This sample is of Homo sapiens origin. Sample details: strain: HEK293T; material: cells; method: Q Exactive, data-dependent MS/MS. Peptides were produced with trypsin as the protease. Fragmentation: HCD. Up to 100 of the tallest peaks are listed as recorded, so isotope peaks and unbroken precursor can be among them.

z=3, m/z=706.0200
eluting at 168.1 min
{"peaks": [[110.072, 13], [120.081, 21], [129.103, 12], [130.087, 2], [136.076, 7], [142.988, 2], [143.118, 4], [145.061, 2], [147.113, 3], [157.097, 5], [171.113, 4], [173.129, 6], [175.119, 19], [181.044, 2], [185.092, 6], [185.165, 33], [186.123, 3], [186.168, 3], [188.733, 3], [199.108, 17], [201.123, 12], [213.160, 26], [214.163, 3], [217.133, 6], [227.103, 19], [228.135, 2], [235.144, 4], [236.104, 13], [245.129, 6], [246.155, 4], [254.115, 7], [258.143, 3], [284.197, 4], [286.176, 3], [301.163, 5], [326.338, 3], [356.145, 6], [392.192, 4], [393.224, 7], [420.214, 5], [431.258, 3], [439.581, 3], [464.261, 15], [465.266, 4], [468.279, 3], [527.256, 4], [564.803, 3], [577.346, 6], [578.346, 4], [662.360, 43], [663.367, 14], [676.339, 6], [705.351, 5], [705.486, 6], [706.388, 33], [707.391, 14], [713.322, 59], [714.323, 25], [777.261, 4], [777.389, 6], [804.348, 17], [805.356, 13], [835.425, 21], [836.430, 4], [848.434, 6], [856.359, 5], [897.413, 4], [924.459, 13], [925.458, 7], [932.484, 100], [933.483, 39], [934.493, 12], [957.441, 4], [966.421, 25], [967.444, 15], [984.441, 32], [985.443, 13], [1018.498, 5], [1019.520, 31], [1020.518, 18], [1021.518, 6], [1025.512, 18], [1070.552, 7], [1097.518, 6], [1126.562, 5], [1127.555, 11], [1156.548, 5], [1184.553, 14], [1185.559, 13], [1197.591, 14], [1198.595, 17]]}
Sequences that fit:
#1 (+43.01)-TRPEGEPSSLSPEELAFAR - 99%
PTMs: carbamylation on the N-terminus
Calculated mass: 2115.0233 Da
Error: +7.0 ppm
From protein: DNA replication complex GINS protein SLD5 (GINS4, Q9BRT9)
Residues: 113-131
Taxon: Homo sapiens
Order not shown by the fragments: P3-E4, G5-E6, P7-S8
Annotation:
immonium F	120.081
b1	145.061
internal PS-28	157.097
internal SL-28	173.129
y1	175.119
internal PS	185.092
internal PE-28	199.108
internal SL	201.123
internal PE	227.103
y2	246.155
b2	301.163
internal PEE	356.145
y3	393.224
y4	464.261
y4+i	465.266
b4	527.256
y5	577.346
y5+i	578.346
b6	713.322
b6+i	714.323
y7	835.425
y7+i	836.430
b8	897.413
y8	932.484
y8+i	933.483
y8+2i	934.493
b9-18	966.421
b9	984.441
b9+i	985.443
y9	1019.520
y9+i	1020.518
y9+2i	1021.518
b10	1097.518
b11	1184.553
b11+i	1185.559